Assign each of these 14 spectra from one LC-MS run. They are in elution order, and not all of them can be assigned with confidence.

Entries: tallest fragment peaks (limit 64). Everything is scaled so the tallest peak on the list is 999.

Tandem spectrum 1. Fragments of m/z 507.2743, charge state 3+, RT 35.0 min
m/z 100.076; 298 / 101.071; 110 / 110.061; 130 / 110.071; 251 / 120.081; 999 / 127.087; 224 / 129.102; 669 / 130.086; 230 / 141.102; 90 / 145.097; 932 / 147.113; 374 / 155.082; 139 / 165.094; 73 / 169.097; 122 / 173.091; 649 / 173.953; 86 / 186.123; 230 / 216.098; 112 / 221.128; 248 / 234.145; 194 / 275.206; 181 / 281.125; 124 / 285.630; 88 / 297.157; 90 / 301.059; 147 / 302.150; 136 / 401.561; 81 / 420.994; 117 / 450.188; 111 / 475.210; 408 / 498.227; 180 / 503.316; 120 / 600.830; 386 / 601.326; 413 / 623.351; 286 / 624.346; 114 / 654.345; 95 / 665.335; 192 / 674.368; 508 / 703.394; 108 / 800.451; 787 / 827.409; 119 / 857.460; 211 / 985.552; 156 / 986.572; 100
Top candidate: ATFSQK[+57.0215]PAEVEKK, medium
Peak identities: {"Imm-Q": 101.071, "Imm-F": 120.081, "y1-H2O": 129.102, "y1-NH3": 130.086, "PA-CO internal": 141.102, "a2": 145.097, "y1": 147.113, "b2-H2O": 155.082, "PA internal": 169.097, "b2": 173.091, "SQ internal": 216.098, "y2": 275.206, "b3-H2O": 302.150, "y4": 503.316, "y10 2+": 600.830, "PAEVEK internal": 654.345, "y11 2+": 674.368, "y6": 703.394, "y7": 800.451, "y8": 985.552}

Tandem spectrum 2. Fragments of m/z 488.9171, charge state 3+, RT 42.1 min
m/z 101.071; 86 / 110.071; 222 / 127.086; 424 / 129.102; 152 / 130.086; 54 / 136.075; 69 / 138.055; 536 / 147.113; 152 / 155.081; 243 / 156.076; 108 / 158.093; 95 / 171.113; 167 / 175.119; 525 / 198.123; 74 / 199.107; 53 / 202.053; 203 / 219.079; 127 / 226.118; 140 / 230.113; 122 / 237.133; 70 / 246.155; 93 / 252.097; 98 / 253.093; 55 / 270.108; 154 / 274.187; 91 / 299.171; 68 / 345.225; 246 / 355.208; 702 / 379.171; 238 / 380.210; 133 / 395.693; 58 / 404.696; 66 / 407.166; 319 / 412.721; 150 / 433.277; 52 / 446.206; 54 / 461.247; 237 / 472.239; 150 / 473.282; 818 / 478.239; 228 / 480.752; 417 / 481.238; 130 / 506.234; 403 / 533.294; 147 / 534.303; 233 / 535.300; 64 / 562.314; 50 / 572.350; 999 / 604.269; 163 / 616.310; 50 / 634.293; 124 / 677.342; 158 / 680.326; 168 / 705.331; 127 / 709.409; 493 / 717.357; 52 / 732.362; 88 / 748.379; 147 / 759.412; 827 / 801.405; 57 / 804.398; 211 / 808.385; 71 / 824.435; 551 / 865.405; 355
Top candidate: TPYGQGLADETK[+57.0215]K, low
Peak identities: {"Imm-Q": 101.071, "y1-H2O": 129.102, "y1-NH3": 130.086, "Imm-Y": 136.075, "y1": 147.113, "a2": 171.113, "b2": 199.107, "y3": 433.277, "y4": 562.314, "b6": 604.269, "y5": 677.342, "b7": 717.357, "y6": 748.379}

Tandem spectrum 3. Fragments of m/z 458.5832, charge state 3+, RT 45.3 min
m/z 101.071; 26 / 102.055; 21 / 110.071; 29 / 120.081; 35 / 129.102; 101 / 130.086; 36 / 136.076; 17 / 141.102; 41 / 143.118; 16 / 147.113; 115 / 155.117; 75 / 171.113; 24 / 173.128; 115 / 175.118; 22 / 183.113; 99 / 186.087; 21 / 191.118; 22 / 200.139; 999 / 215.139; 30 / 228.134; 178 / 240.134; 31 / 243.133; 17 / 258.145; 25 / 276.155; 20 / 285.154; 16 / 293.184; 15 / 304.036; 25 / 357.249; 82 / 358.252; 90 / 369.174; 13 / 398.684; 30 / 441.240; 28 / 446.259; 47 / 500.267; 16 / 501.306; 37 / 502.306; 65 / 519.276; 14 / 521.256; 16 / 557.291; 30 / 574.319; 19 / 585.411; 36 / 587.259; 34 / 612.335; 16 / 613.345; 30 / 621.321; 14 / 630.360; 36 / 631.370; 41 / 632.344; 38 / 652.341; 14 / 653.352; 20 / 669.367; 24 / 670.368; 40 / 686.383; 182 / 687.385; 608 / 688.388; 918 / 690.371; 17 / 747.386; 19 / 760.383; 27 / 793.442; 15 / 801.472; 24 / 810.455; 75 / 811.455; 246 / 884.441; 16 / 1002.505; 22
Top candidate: IEKEIADQGLEK via the M+1 peak, fairly high
Peak identities: {"Imm-Q": 101.071, "Imm-E": 102.055, "y1-H2O": 129.102, "y1-NH3": 130.086, "y1": 147.113, "a2": 215.139, "b2": 243.133, "y2-H2O": 258.145, "y2": 276.155, "y4": 446.259, "b4": 500.267, "y5-NH3": 557.291, "y5": 574.319, "b5": 613.345, "y11-H2O 2+": 621.321, "y7": 760.383, "y9": 1002.505}

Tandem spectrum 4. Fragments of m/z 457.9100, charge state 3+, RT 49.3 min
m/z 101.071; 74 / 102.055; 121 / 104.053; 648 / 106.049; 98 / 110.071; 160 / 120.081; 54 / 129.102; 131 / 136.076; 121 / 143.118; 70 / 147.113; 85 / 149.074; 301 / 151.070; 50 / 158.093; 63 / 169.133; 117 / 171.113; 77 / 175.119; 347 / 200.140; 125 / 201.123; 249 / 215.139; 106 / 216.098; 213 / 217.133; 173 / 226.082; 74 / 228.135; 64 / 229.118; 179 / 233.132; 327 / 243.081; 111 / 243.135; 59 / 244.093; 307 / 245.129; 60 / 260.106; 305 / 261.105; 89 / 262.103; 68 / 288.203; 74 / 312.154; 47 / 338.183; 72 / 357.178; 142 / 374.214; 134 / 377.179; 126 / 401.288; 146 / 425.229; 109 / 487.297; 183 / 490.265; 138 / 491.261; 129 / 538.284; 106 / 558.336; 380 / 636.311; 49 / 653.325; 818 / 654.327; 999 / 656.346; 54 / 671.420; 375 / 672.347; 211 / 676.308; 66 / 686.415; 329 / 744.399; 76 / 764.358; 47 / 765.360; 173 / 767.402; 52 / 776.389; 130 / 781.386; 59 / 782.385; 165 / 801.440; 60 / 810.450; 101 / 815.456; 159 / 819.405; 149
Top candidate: QRFEN[+0.9840]GTHILR, low
Peak identities: {"a1": 101.071, "Imm-E": 102.055, "Imm-H": 110.071, "Imm-F": 120.081, "y1-NH3": 158.093, "y1": 175.119, "y2": 288.203, "y3": 401.288, "b5": 676.308}

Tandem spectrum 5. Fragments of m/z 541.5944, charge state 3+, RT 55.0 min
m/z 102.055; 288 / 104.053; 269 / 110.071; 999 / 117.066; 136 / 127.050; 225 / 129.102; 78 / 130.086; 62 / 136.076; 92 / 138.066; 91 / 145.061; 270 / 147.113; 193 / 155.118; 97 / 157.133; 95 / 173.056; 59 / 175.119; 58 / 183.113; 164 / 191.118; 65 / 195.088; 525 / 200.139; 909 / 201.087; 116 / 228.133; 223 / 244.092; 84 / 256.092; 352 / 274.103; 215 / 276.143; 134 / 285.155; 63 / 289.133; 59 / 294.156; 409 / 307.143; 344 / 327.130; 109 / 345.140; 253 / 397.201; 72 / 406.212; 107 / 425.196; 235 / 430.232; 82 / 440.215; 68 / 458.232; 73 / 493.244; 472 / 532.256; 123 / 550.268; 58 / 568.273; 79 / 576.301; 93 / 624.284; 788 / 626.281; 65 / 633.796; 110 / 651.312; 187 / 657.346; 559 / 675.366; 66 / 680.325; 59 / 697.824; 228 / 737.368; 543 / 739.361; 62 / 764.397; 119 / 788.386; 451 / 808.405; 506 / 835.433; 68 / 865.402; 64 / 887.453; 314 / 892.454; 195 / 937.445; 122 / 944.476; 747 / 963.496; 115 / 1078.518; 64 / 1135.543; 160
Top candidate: NLGAMGDAGAITC[+57.0215]KDK via the M+1 peak, high
Peak identities: {"Imm-M": 104.053, "y1-H2O": 129.102, "y1-NH3": 130.086, "y1": 147.113, "a2": 200.139, "b2": 228.133, "GDA internal": 244.092, "b3": 285.155, "y4-H2O": 532.256, "y4": 550.268, "y11 2+": 568.273, "y12 2+": 633.796, "y5": 651.312, "y14 2+": 697.824, "y6": 764.397, "y7": 835.433, "y8": 892.454, "y9": 963.496, "y10": 1078.518, "y11": 1135.543}

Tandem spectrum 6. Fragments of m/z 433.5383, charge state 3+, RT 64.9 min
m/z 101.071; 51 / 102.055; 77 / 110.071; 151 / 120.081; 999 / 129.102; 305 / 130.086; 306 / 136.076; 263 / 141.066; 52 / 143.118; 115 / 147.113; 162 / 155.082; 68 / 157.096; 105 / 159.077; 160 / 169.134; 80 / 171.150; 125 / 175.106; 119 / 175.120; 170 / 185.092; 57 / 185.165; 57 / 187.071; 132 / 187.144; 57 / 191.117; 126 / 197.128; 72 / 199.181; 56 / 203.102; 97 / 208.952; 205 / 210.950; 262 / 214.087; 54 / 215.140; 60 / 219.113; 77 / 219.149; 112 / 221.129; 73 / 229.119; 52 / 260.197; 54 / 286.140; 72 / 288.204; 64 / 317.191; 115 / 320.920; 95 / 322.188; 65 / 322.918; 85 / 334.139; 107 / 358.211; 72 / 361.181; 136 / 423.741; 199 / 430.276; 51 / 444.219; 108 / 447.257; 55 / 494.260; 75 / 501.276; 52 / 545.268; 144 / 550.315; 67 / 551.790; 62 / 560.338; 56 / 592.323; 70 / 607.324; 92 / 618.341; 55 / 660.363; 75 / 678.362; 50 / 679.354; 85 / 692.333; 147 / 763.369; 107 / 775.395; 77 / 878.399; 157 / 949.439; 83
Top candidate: TTFADAVMTADR, medium
Peak identities: {"Imm-F": 120.081, "a2": 175.106, "y1": 175.120, "b2-H2O": 185.092, "b2": 203.102, "DAV internal": 286.140, "FAD internal": 334.139, "y3": 361.181, "y4-H2O": 444.219, "y6": 692.333, "y7": 763.369, "y8": 878.399, "y9": 949.439}

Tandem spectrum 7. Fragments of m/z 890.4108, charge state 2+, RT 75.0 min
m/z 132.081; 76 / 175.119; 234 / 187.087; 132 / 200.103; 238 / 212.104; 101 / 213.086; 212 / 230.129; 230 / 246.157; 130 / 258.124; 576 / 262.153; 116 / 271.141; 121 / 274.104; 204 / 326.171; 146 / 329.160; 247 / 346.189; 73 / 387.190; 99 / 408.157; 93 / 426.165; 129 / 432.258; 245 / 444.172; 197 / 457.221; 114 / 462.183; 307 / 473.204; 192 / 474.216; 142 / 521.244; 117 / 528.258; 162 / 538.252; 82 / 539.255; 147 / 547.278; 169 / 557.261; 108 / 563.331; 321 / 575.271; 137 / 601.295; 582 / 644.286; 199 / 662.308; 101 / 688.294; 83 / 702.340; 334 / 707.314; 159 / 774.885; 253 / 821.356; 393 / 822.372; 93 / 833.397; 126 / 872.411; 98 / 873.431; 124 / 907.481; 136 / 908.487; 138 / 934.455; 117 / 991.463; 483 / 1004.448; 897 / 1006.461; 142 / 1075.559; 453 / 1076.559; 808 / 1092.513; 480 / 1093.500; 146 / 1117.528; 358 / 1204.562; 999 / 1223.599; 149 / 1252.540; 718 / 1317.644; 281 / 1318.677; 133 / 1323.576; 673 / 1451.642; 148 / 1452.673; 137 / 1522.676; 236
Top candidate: STSGEISINGMTPEEAR via the M+1 peak, high
Peak identities: {"y1": 175.119, "y2": 246.157, "SGE internal": 274.104, "SGEI internal": 387.190, "b5-H2O": 444.172, "b5": 462.183, "b6-H2O": 557.261, "b6": 575.271, "y5": 601.295, "b7-H2O": 644.286, "b7": 662.308, "y6": 702.340, "y7": 833.397, "b9-NH3": 872.411, "y9": 1004.448, "y10": 1117.528, "y11": 1204.562, "y12": 1317.644}

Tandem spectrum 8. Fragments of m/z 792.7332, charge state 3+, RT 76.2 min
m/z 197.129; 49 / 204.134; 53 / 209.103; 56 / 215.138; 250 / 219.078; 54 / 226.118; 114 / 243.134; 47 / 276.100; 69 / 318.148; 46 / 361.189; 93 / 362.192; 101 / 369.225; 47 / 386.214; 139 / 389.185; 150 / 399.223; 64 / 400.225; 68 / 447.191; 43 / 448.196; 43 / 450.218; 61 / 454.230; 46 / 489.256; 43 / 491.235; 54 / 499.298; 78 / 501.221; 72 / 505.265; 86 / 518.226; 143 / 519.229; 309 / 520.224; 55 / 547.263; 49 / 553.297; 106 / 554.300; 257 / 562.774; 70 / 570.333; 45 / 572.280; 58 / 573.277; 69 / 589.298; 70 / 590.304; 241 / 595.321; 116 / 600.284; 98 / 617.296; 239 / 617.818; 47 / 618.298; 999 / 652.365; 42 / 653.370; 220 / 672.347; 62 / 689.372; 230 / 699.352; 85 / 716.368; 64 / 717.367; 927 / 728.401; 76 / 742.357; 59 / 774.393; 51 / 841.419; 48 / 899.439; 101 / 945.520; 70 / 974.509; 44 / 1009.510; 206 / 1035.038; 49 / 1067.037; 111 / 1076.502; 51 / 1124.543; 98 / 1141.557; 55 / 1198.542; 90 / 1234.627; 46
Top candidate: EIPSGFRQPEPQPAVM[+15.9949]PEPPR via the M+1 peak, fairly high
Peak identities: {"a2": 215.138, "b2": 243.134, "y3": 369.225, "y9 2+": 505.265, "b10-NH3 2+": 562.774, "y5": 595.321, "y11 2+": 617.818, "y6": 742.357, "y7": 841.419, "y9-CH4SO": 945.520, "y9": 1009.510, "y19-CH4SO 2+": 1035.038, "y19 2+": 1067.037, "b10-NH3": 1124.543, "b10": 1141.557, "y11": 1234.627}

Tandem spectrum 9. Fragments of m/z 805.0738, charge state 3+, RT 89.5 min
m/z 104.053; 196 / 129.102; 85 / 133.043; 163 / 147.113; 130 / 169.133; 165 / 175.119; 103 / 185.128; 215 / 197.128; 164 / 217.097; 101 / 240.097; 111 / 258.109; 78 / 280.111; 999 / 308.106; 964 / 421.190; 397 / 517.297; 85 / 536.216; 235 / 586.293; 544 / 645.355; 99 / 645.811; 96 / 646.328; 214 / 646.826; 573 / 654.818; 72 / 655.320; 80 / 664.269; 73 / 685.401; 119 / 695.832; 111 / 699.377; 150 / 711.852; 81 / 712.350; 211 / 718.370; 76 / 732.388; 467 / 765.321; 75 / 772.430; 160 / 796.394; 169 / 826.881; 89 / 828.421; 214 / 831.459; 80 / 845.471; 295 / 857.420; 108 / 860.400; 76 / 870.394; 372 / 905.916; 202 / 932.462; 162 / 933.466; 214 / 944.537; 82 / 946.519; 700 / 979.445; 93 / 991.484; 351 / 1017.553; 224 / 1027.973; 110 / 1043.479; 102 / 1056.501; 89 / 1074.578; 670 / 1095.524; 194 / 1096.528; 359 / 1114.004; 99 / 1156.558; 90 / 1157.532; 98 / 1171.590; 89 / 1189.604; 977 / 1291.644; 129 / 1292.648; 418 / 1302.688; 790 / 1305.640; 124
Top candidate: EQADKVWHLSNIYEIPGQER via the M+1 peak, fairly high
Peak identities: {"y1": 175.119, "b2-H2O": 240.097, "b2": 258.109, "y5": 586.293, "b11-H2O 2+": 645.811, "b11 2+": 654.818, "b11 2+ 13C": 655.320, "y6": 699.377, "y7": 828.421, "b7": 857.420, "y8": 991.484, "y11": 1305.640}

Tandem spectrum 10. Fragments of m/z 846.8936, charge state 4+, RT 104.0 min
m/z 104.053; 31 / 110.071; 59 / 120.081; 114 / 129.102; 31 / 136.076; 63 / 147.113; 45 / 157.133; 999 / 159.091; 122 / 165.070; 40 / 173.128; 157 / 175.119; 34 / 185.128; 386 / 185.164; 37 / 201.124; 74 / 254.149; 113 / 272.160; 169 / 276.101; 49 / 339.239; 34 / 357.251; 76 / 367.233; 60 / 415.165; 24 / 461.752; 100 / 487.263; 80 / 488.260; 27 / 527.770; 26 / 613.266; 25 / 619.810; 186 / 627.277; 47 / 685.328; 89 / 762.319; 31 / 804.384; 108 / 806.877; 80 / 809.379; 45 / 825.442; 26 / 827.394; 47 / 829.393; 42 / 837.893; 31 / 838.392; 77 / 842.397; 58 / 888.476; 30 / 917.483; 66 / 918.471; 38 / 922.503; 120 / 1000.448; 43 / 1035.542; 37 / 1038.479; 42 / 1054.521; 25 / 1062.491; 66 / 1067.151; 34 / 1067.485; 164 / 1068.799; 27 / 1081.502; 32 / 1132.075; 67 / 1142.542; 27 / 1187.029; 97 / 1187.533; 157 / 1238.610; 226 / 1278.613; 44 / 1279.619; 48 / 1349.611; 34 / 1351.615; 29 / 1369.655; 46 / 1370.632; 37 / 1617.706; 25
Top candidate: AISLSDVSTHPDENSFAGWMPSHLSTEPAGSR via the M+1 peak, medium; else AISLSDVSTHPDEN[+0.9840]SFAGWMPSHLSTEPAGSR, very low
Either deamidation, or the instrument picked a heavier isotope.
Peak identities (best match): {"Imm-M": 104.053, "Imm-H": 110.071, "Imm-F": 120.081, "a2": 157.133, "Imm-W": 159.091, "IS-CO internal": 173.128, "y1": 175.119, "b2": 185.128, "IS internal": 201.124, "b3-H2O": 254.149, "b3": 272.160, "b4-H2O": 367.233, "y5": 487.263, "y10 2+": 527.770, "y12 2+": 619.810, "y13 2+": 685.328, "y8": 804.384, "y15 2+": 806.877, "y16 2+": 842.397, "y28 3+": 1000.448, "y10": 1054.521, "y30 3+": 1067.151, "y30 3+ 13C": 1067.485, "y22 2+": 1187.029, "y22 2+ 13C": 1187.533, "y12": 1238.610, "y25 2+": 1349.611, "y13": 1369.655}

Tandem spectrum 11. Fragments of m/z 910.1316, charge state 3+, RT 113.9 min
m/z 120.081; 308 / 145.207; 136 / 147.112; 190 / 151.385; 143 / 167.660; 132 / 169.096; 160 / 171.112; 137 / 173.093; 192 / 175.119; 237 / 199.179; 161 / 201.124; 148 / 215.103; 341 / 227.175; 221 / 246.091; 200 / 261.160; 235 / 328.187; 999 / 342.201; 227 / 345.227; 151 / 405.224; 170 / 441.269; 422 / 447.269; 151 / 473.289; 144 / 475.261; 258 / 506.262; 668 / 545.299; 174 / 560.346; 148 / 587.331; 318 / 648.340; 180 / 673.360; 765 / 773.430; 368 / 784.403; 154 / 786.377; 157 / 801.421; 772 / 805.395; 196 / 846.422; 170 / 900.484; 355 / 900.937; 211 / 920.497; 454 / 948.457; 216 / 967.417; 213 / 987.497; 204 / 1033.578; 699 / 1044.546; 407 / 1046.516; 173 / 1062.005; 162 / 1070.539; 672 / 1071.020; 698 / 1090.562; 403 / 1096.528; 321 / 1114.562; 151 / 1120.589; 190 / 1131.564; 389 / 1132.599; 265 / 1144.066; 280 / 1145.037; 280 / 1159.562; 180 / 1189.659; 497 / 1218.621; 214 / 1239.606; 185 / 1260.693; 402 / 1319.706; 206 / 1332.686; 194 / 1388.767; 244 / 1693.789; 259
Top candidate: VDILFPVLHGQYGEDGSVQGAAEVAR via the M+1 peak, high
Peak identities: {"Imm-F": 120.081, "y1": 175.119, "b2": 215.103, "b3": 328.187, "DIL internal": 342.201, "y3": 345.227, "b4": 441.269, "PVLH internal": 447.269, "y5": 545.299, "y7": 673.360, "y8-NH3": 784.403, "y8": 801.421, "y9": 900.484, "y11": 1044.546, "y21-NH3 2+": 1062.005, "y21 2+": 1070.539, "y22 2+": 1144.066, "y12": 1159.562, "y17": 1693.789}

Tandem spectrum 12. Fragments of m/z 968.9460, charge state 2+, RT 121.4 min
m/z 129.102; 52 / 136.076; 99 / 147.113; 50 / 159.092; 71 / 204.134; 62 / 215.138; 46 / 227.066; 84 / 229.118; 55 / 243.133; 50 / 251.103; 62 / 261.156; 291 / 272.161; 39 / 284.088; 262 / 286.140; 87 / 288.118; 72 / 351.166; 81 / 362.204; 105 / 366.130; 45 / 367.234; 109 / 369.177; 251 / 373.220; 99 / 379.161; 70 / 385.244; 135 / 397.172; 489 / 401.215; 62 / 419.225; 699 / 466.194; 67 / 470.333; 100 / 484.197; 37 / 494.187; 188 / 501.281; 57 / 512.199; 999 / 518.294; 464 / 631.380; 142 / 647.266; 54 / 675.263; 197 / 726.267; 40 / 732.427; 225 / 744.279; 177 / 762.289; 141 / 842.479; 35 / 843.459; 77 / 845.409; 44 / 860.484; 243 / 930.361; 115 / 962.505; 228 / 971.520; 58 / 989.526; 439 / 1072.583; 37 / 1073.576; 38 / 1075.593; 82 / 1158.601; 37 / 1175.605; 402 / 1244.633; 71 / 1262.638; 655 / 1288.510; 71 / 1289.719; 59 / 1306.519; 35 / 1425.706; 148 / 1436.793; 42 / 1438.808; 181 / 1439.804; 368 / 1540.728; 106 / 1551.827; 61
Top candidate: EN[-17.0265]GLDYSWEQTIVGTGGK, medium
Peak identities: {"y1-H2O": 129.102, "Imm-Y": 136.076, "y1": 147.113, "Imm-W": 159.092, "y2": 204.134, "TI internal": 215.138, "b2": 227.066, "LD internal": 229.118, "YS internal": 251.103, "y3": 261.156, "b3": 284.088, "GLD internal": 286.140, "y4": 362.204, "DYS internal": 366.130, "a4": 369.177, "b4-H2O": 379.161, "b4": 397.172, "y5-H2O": 401.215, "y5": 419.225, "b5-H2O": 494.187, "b5": 512.199, "y6": 518.294, "y7": 631.380, "a6": 647.266, "b6": 675.263, "y8": 732.427, "b7-H2O": 744.279, "b7": 762.289, "y9-H2O": 842.479, "y9-NH3": 843.459, "y9": 860.484, "b8-H2O": 930.361, "y10-H2O": 971.520, "y10": 989.526, "y11": 1175.605, "y12-H2O": 1244.633, "y12": 1262.638, "b11-H2O": 1288.510, "b11": 1306.519, "y13": 1425.706, "y14": 1540.728}

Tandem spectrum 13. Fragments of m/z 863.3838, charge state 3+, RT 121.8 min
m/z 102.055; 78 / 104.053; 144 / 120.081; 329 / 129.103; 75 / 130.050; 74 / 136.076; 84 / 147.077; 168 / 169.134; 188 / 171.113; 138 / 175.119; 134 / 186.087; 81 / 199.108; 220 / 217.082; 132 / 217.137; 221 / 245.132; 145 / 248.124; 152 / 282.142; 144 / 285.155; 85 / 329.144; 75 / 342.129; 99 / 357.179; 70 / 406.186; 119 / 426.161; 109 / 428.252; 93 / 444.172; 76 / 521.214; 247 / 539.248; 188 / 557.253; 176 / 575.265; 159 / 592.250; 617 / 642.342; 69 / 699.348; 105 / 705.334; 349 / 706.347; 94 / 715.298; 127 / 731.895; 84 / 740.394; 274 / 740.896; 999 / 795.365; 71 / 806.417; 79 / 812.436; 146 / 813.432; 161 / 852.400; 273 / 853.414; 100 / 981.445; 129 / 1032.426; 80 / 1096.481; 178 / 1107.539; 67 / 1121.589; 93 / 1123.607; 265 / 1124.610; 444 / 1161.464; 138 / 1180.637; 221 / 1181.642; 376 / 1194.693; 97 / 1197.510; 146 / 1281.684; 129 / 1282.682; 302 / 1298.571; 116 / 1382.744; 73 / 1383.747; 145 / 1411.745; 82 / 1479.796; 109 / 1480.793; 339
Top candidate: SEGSTIPDEMLETTDEFIADC[+57.0215]AR via the M+1 peak, high
Peak identities: {"Imm-E": 102.055, "Imm-M": 104.053, "Imm-F": 120.081, "y1": 175.119, "b2": 217.082, "PDE internal": 342.129, "y3": 406.186, "b5-H2O": 444.172, "y4": 521.214, "b6-H2O": 557.253, "b6": 575.265, "y5": 592.250, "y6": 705.334, "PDEMLE internal": 715.298, "y7": 852.400, "y8": 981.445, "y9": 1096.481, "y10": 1197.510, "y11": 1298.571}

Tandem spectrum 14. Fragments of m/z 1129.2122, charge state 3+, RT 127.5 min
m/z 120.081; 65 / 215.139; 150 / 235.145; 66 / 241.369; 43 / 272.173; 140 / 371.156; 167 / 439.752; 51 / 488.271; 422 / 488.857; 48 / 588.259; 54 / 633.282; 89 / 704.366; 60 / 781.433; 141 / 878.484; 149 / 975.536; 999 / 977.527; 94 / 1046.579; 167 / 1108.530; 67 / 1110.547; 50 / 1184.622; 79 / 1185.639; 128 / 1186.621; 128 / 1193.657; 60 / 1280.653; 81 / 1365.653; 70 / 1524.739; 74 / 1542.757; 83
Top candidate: YVPGSEPPMLDAIATAFDDNSFAPPPGQNLPR via the M+1 peak, fairly high; else YVPGSEPPMLDAIATAFDDN[+0.9840]SFAPPPGQNLPR, very low
Either deamidation, or the instrument picked a heavier isotope.
Peak identities (best match): {"Imm-F": 120.081, "a2": 235.145, "y2": 272.173, "PGSE internal": 371.156, "y8 2+": 439.752, "y9 2+": 488.271, "b6": 633.282, "y7": 781.433, "y8": 878.484, "y9": 975.536, "y10": 1046.579, "y11": 1193.657, "b15-H2O": 1524.739, "b15": 1542.757}

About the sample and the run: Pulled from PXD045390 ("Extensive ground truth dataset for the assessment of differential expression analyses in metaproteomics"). For digestion, trypsin was used. Spectra were acquired by HCD fragmentation; the instrument was Orbitrap Exploris 480.